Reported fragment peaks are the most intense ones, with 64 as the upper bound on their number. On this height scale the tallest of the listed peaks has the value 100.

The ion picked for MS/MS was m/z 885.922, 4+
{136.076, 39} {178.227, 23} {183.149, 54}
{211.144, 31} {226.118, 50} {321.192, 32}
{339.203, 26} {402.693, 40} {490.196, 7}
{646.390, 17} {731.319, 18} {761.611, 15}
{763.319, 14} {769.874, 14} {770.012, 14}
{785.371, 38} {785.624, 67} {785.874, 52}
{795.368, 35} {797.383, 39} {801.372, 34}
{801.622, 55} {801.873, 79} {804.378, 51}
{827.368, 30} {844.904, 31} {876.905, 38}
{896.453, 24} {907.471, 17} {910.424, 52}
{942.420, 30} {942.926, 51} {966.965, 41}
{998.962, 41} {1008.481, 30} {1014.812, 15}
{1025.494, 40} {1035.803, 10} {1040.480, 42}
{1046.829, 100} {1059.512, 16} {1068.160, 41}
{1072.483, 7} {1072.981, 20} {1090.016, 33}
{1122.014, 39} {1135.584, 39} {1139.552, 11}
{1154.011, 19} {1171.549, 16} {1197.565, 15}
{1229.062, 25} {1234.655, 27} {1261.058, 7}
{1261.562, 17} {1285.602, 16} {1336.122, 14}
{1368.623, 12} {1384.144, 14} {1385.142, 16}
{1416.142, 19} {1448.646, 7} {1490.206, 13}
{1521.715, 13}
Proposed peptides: {"LPQPPIC(cam)TIDVYM(ox)IMVKC(cam)WM(ox)IDSEC(cam)RPR": "98%"}
Elemental formula: C153H246N40O44S6 | Cleavages seen: 15 of 27 | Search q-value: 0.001 | Protein: Receptor tyrosine-protein kinase erbB-2 (ERBB2, P04626) | Protein positions: 941-968 | Species: Homo sapiens | Neutral mass: 3539.659 Da
Explained peaks: 136.076 (Imm-Y), 183.149 (a2+), 211.144 (b2+), 321.192 (b3-H2O+), 339.203 (b3+), 402.693 (y6++), 490.196 (internal-C(cam)TID), 646.390 (b6+), 731.319 (y11-CH4SO++), 763.319 (y11++), 795.368 (y12-CH4SO++), 801.372 (y25++++), 801.622 (y25++++ isotope), 801.873 (y25++++ 2nd isotope), 804.378 (y6+), 827.368 (y12++), 844.904 (y13-CH4SO++), 876.905 (y13++), 907.471 (b8+), 910.424 (y14-CH4SO++), 942.420 (y14++), 942.926 (y14++ isotope), 966.965 (y15-CH4SO++), 998.962 (y15++), 1035.803 (y24+++), 1040.480 (y16-CH4SO++), 1068.160 (y25+++), 1072.483 (y16++), 1122.014 (y17-CH4SO++), 1135.584 (b10+), 1154.011 (y17++), 1229.062 (y19-CH4SO++), 1234.655 (b11+), 1261.058 (y19++), 1261.562 (y19++ isotope)

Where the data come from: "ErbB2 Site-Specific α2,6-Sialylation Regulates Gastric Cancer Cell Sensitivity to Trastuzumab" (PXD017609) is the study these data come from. organism=Homo sapiens. Experimental condition: material: ErbB2 immunoprecipitate, gel band. Protein cleavage by trypsin. The instrument in this experiment was Orbitrap Fusion; ions were fragmented by HCD.